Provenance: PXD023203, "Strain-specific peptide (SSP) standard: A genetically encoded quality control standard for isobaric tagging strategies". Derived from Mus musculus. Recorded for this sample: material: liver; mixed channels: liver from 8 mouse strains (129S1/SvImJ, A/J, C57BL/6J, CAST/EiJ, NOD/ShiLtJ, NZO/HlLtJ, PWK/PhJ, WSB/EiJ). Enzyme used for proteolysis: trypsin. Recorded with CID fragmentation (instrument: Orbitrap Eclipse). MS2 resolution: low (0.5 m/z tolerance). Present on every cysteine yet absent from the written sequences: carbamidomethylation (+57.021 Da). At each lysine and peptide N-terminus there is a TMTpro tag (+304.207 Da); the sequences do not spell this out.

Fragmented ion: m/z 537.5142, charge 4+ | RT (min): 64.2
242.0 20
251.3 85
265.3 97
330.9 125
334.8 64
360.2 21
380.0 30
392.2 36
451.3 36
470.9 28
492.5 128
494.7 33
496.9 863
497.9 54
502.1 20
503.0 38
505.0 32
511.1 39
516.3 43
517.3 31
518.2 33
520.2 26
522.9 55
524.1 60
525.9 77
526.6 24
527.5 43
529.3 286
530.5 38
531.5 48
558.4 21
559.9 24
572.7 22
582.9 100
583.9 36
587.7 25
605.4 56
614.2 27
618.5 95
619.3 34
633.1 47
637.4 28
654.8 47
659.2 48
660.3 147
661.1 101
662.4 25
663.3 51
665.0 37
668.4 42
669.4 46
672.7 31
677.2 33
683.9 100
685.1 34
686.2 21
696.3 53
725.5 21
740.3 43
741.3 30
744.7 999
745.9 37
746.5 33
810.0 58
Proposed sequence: SHMPYT(fo)DAMIHEVQR 85%
Modifications: formylation on T6
Precursor mass error: +0.8 ppm
Explained intensity: 60%
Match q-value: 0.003
Neutral mass: 2146.028 Da
Fragment ions: y_5 (668.4), y_8^2+ (492.5), y_12^2+ (744.7), y_12^3+ (496.9), b_1 (392.2), b_2 (529.3), b_2^2+ (265.3), b_3 (660.3), b_3^2+ (330.9), b_8^2+ (618.5), b_9^2+ (683.9), b_7^2+ or b_12^3+ (582.9)